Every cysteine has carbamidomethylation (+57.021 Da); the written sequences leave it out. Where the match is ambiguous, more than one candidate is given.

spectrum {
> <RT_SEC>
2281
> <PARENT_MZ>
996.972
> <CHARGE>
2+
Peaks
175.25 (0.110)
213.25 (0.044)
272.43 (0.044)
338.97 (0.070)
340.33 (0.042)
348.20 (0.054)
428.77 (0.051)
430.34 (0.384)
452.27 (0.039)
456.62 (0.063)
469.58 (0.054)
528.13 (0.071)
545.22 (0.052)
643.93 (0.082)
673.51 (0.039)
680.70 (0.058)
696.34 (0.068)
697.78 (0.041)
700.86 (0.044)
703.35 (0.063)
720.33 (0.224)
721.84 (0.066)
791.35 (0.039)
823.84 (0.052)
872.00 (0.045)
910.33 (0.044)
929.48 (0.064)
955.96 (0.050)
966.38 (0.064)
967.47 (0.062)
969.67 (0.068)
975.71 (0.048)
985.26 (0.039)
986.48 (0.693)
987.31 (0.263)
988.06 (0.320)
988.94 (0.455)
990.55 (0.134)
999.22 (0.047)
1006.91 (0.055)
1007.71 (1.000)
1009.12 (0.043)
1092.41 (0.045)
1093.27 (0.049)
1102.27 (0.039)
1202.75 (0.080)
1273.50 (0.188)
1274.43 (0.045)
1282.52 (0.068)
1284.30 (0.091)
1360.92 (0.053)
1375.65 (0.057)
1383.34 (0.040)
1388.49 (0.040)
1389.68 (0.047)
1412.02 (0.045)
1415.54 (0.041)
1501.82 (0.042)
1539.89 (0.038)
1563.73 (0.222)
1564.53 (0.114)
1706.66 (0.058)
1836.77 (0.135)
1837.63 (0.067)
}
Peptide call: RFGMLDATDGPGTEDAALR, 99%
Chemical formula: C83H133N25O30S; Matched intensity: 68%; Cleavages seen: 10 of 18; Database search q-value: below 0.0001; Organism: Homo sapiens; Precursor neutral mass: 1991.929 Da
Peaks accounted for: b9 (1007.71), y10 (986.48), prec-17^2 (988.94), y4 (430.34), prec-18^2 (988.06), y10 13C (987.31), b6 (720.33), b15 (1563.73), y13 (1273.50), y18 (1836.77), b9-17 (990.55), b15 13C (1564.53), y1 (175.25), y12 (1202.75), y18 13C (1837.63), y9 (929.48), b6-17 (703.35), y5 (545.22), y13 13C (1274.43), y15 (1501.82), y14 (1388.49), b7 (791.35)

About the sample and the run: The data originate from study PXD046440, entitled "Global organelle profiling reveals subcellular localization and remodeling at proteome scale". Species in the dataset: Homo sapiens and Human coronavirus OC43. Sample details: strain: HEK293; material: cells. Digestion of the proteins employed trypsin. Recorded with HCD fragmentation (instrument: Orbitrap Fusion Lumos). Fragments were measured at unit resolution, so match them within 0.5 m/z.